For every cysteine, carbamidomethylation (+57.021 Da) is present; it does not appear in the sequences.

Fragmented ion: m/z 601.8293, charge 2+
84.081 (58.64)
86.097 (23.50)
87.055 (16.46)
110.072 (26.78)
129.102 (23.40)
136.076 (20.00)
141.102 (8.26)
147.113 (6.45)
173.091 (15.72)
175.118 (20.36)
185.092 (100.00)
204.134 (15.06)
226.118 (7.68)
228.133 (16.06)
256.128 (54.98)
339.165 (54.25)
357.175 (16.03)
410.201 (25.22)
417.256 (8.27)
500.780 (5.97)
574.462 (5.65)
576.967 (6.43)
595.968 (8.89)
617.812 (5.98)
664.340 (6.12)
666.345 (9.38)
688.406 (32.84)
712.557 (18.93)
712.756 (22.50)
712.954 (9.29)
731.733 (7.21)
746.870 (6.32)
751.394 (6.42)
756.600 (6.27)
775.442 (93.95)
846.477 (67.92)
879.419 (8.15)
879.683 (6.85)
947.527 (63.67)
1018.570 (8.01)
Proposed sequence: [Acetyl]-AAATASSALK[GG]R
How sure: firm, 99%
Close rivals: none close
PTMs: acetylation on the N-terminus and a diglycine remnant of ubiquitin on K10
Formula: C49H87N17O18
Calculated mass: 1201.6415 Da
Precursor mass error: +2.1 ppm
Cleavages seen: 7 of 10
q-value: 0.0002
Peaks accounted for: 86.097 [L/I immonium] | 173.091 [AT internal] | 175.118 [y1] | 185.092 [b2] | 228.133 [a3] | 256.128 [b3] | 339.165 [b4-H2O] | 357.175 [b4] | 410.201 [b5-H2O] | 417.256 [y2] | 500.780 [y9-H2O++] | 688.406 [y5] | 775.442 [y6] | 846.477 [y7] | 947.527 [y8] | 1018.570 [y9]

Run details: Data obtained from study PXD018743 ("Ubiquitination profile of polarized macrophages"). This sample is of Mus musculus origin. The sample: material: macrophages; treatment: interleukin-4; extract: K-ε-GG ubiquitin remnant peptide enrichment. The peptides result from digestion with trypsin. Peptides were fragmented with HCD and the spectra were recorded on Q Exactive.